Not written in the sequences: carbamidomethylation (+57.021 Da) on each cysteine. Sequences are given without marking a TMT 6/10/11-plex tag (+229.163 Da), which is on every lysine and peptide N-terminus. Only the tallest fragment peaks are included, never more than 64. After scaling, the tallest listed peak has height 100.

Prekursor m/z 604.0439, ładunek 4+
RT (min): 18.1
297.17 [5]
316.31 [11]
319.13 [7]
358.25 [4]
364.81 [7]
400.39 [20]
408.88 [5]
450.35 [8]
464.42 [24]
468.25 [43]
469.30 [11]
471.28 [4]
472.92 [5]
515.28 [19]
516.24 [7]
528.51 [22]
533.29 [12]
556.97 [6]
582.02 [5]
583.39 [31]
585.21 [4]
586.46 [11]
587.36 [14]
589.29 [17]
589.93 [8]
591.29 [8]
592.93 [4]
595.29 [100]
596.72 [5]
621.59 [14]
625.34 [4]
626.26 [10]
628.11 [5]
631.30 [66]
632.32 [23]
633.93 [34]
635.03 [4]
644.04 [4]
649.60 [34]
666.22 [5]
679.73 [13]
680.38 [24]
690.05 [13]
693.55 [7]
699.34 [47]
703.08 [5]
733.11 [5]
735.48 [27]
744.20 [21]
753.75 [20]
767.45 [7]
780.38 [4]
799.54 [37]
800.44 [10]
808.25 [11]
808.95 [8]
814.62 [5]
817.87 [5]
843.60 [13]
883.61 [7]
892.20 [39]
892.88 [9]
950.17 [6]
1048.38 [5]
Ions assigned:
b3++: 316.31
y2: 319.13
b4++: 364.81
b5++: 400.39
b2-H2O: 450.35
b6++: 464.42
b2: 468.25
b2 13C: 469.30
y4: 515.28
y4 13C: 516.24
b7++: 528.51
y15+++: 595.29
b9++: 621.59
y5-H2O: 625.34
y5-NH3: 626.26
b3: 631.30
b3 13C: 632.32
b14+++: 633.93
y16+++: 649.60
y11++: 679.73
b16+++: 699.34
b10++: 703.08
y12++: 744.20
b17+++: 753.75
y6: 780.38
b5: 799.54
b5 13C: 800.44
y13++ or b12-H2O++: 808.25
y14++: 843.60
y15++: 892.20
b14++: 950.17
Proposed sequence: THYPAQQGEYQTHQPVYH
How sure: high
Not ruled out: nothing close
Chemical formula: C106[13C]4H154N29[15N]O32; Monoisotopic mass: 2412.1450 Da; Error: +0.6 ppm; Cleavages seen: 12 of 17; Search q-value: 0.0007; Taxon: Homo sapiens; Observed mass: 2412.146 Da; Peptide ends: one end was not made by the enzyme

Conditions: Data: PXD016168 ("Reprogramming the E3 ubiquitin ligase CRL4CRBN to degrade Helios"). The biological source of the sample is Homo sapiens. Sample conditions: run type: fraction series; strain: Jurkat; material: cells; health: T-cell acute lymphoblastic leukemia cell line; time: 4 hours; tmt channels: vehicle (DMSO) x3, ALV1 1 µM, ALV2 1 µM; fraction: 5. The peptides result from digestion with trypsin. For these measurements the instrument was Orbitrap Fusion Lumos and fragmentation was done by CID. Fragment m/z values are accurate only to about 0.5.